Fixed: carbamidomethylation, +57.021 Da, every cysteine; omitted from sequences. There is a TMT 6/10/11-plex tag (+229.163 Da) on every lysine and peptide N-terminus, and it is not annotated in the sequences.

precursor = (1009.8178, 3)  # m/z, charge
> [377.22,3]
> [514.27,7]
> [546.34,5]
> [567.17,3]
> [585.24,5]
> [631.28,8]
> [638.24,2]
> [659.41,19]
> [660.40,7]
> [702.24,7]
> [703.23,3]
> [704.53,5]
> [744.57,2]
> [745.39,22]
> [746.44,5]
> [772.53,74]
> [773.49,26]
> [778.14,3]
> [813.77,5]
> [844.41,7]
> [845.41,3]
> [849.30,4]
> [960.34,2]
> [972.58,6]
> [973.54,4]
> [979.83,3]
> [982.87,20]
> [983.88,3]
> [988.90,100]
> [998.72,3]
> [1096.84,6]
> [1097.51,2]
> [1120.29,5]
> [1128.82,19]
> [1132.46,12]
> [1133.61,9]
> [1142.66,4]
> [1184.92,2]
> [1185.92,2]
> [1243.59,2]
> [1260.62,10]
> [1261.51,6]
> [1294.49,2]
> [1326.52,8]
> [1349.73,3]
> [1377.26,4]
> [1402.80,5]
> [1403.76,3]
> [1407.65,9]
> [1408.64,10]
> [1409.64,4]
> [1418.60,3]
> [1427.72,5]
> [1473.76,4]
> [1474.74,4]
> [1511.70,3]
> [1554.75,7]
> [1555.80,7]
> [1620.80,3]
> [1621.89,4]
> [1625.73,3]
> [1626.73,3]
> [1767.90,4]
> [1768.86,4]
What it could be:
- TSQLIPEM[+15.9949]QEAFFQCQVCAHTTR: 99%
Modifications: oxidation on M8
Elemental formula: C126[13C]4H204N35[15N]O41S3
Precursor mass error: +2.1 ppm
Organism: Homo sapiens
Peak identities: y3 (377.22), y4 (514.27), b3 (546.34), y5 (585.24), y10++ or a4 (631.28), b4 (659.41), b4 13C (660.40), y11++ (704.53), y6 (745.39), y6 13C (746.44), b5 (772.53), b5 13C (773.49), y7 (844.41), y7 13C (845.41), y8 (972.58), y8 13C (973.54), b7 (998.72), y18++ (1128.82), y9 (1132.46), y9 13C (1133.61), y10-NH3 (1243.59), y10 (1260.62), y10 13C (1261.51), b10 (1402.80), b10 13C (1403.76), y11 (1407.65), b11 (1473.76), b11 13C (1474.74), y12 (1554.75), y12 13C (1555.80), b12 (1620.80), b12 13C (1621.89), y13 (1625.73), y13 13C (1626.73), b13 (1767.90), b13 13C (1768.86)

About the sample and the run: The biological material was derived from Homo sapiens. enzyme=trypsin. Instrument used: Orbitrap Fusion Lumos. Fragmentation used: CID. Fragment m/z values are accurate only to about 0.5.